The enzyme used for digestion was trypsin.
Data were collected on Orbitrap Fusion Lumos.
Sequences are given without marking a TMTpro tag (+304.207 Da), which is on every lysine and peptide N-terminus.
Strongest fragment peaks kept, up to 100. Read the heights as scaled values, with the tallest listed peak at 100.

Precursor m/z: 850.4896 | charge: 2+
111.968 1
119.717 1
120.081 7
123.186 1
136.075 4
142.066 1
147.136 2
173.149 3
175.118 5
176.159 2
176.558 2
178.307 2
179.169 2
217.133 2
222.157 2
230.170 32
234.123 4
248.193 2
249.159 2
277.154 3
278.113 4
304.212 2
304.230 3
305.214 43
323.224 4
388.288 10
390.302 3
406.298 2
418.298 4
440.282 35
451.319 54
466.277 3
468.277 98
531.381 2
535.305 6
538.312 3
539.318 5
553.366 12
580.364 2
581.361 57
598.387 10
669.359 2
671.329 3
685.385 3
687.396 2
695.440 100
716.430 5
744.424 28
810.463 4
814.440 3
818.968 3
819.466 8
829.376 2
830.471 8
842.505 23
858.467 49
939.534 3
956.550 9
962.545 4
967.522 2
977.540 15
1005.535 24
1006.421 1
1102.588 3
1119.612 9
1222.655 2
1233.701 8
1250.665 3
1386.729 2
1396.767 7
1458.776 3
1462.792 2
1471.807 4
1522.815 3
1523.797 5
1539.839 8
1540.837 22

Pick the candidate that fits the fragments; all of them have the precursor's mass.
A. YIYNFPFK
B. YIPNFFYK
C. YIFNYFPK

A, sequence YIYNFPFK. Matches among the b and y ions: 12 for A, 5 for B and 6 for C.

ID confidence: confident, 99%
Explained peaks: 451.319 y1, 598.387 y2, 695.440 y3, 842.505 y4, 956.550 y5, 1119.612 y6, 468.277 b1, 581.361 b2, 744.424 b3, 858.467 b4, 1005.535 b5, 1102.588 b6, 440.282 a1, 553.366 a2, 716.430 a3, 830.471 a4, 977.540 a5, 249.159 int(IY-CO), 277.154 int(IY), 278.113 int(YN), 120.081 immonium F, 136.075 immonium Y, 305.214 cleaved tag